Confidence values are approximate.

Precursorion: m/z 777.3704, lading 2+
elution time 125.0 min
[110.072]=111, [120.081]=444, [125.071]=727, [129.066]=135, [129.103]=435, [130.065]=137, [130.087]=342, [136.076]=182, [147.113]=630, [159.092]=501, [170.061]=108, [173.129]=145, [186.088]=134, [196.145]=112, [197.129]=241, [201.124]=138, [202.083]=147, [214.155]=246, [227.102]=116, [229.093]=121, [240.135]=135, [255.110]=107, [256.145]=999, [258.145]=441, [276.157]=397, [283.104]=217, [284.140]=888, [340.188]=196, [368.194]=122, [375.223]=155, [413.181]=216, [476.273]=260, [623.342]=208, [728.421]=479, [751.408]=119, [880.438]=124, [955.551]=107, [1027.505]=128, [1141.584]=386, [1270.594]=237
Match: PWENFEQFTVEK (0.99)
Calculated monoisotopic mass: 1552.7198 Da
Matched intensity: 61%
Bond coverage: 10 of 11
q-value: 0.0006
Protein match: Cystatin cpi-2 (cpi-2, G5ECM9)
Taxon: Caenorhabditis elegans
Precursor neutral mass: 1552.726 Da
Stretches of unproven order: P1-W2
Peak identities:
120.08  Imm-F
129.10  y1-H2O
130.09  y1-NH3
147.11  y1
159.09  Imm-W
173.13  int. TV-CO
201.12  int. TV
256.15  a2
258.15  y2-H2O
276.16  y2
284.14  b2
375.22  y3
413.18  b3
476.27  y4
623.34  y5
751.41  y6
880.44  y7
1027.51  y8
1270.59  y10

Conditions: Species in the dataset: Caenorhabditis elegans and Homo sapiens. enzyme=trypsin. The spectra come from Q Exactive HF, and fragmentation was by HCD.